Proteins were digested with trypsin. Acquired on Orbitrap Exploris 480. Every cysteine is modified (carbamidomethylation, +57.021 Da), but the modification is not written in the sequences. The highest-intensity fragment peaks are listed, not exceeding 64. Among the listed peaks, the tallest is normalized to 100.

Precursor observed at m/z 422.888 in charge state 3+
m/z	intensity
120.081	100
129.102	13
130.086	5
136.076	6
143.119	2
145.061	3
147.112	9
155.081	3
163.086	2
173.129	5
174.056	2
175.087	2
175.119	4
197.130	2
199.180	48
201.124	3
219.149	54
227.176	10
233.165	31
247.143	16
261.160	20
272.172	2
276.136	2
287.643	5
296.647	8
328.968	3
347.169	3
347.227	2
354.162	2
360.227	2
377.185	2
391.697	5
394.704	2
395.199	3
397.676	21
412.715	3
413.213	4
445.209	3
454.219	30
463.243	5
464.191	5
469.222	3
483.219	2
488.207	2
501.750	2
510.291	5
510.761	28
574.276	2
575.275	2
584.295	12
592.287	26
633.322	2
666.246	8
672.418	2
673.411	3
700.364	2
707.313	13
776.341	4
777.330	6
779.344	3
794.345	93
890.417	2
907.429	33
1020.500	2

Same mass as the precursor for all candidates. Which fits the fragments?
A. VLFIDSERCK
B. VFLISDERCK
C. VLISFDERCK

(B)

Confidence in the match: near certain
Ions assigned: 147.112 = y1 +K, 463.243 = y3 +RC, 592.287 = y4 +E, 296.647 = y4^2+, 707.313 = y5 +D, 354.162 = y5^2+, 794.345 = y6 +S, 397.676 = y6^2+, 907.429 = y7 +I, 454.219 = y7^2+, 510.761 = y8^2+ +L, 584.295 = y9^2+ +F, 247.143 = b2 +VF, 360.227 = b3 +L, 129.102 = y1-H2O, 130.086 = y1-NH3, 574.276 = y4-H2O, 287.643 = y4-H2O^2+, 776.341 = y6-H2O, 445.209 = y7-H2O^2+, 501.750 = y8-H2O^2+, 219.149 = a2, 173.129 = int IS-CO, 199.180 = int LI-CO, 201.124 = int IS, 227.176 = int LI, 233.165 = int FL-CO, 261.160 = int FL, 488.207 = int SDER, 120.081 = Imm-F